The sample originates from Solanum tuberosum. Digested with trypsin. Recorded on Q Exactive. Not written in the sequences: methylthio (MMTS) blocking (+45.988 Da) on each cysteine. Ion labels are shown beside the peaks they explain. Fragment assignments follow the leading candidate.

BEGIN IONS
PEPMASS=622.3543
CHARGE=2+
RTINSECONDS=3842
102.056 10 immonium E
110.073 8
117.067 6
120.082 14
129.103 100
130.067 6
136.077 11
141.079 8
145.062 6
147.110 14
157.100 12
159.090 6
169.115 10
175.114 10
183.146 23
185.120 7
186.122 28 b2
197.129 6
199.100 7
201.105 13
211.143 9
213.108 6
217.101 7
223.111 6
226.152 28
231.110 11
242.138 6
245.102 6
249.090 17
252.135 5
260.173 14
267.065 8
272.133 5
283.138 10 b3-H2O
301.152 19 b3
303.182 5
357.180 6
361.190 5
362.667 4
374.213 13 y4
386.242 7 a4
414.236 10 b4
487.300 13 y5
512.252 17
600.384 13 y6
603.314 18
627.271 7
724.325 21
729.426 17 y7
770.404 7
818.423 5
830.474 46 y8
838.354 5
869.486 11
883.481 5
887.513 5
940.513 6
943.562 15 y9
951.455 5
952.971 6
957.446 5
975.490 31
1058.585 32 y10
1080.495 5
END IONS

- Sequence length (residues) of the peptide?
  It has 12 residues.

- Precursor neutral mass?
  1242.694 Da [(m/z − 1.00728) × 2].

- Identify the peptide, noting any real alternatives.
  GKDITELIAAGR
P(correct): 0.99

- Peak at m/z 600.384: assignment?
  It is y6 at m/z 600.384: the last 6 residues (LIAAGR), charge 1+.